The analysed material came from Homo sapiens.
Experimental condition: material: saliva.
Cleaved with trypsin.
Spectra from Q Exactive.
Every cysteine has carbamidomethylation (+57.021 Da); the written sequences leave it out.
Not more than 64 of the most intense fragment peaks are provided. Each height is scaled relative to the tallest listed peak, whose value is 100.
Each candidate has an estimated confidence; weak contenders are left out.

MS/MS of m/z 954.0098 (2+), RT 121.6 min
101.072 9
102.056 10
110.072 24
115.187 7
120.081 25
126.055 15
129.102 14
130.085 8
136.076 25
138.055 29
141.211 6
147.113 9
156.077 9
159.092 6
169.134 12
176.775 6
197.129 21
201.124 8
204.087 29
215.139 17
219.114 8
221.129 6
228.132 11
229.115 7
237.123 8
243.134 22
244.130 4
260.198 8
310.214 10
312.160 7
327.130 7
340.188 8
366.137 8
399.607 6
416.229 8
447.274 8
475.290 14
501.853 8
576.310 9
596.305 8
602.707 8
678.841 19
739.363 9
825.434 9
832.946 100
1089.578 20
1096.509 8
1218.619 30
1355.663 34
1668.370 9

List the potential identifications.
LEPVLHEGLETVDNTLK
Match confidence: 0.99
Runners-up: -

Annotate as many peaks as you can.
| m/z | ion |
|---|---|
| 147.113 | y1 |
| 260.198 | y2 |
| 475.290 | y4 |
| 1089.578 | y10 |
| 1355.663 | y12 |
| 832.946 | y15(2+) |
| 243.134 | b2 |
| 340.188 | b3 |
| 1218.619 | b11 |
| 129.102 | y1-18 |
| 130.085 | y1-17 |
| 215.139 | a2 |
| 169.134 | int PV-28 |
| 197.129 | int PV |
| 201.124 | int TV |
| 310.214 | int PVL |
| 447.274 | int PVLH |
| 102.056 | immonium E |
| 110.072 | immonium H |

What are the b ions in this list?
b2, b3 and b11.